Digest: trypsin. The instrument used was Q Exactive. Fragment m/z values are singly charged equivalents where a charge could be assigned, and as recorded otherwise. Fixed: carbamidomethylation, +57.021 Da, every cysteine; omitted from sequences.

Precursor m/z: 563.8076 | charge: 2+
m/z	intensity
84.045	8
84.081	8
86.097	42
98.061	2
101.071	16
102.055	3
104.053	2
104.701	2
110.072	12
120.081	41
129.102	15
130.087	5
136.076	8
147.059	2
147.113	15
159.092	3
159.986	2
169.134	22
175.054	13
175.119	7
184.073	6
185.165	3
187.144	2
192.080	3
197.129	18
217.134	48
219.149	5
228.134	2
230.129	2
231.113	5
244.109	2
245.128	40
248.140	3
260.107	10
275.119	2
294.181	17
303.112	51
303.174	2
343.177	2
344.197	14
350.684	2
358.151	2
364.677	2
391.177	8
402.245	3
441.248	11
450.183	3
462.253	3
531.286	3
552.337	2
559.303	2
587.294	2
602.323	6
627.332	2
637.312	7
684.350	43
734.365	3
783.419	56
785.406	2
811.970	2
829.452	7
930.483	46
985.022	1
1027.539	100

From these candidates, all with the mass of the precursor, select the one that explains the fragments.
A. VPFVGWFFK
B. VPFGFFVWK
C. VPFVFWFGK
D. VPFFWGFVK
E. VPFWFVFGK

Answer: A, VPFVGWFFK. Counting the matched b and y ions gives 10 for A, 6 for B, 7 for C, 7 for D and 6 for E.

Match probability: 99%
Peaks accounted for: [(84.081, "Imm-K-NH3"), (120.081, "Imm-F"), (129.102, "y1-H2O"), (130.087, "y1-NH3"), (147.113, "y1"), (159.092, "Imm-W"), (169.134, "a2"), (197.129, "b2"), (217.134, "int(PF-CO)"), (244.109, "int(GW)"), (245.128, "int(PF)"), (294.181, "y2"), (343.177, "int(VGW)"), (344.197, "b3"), (391.177, "int(GWF)"), (441.248, "y3"), (587.294, "int(PFVGW)"), (627.332, "y4"), (684.350, "y5"), (734.365, "int(PFVGWF)"), (783.419, "y6"), (930.483, "y7"), (1027.539, "y8")]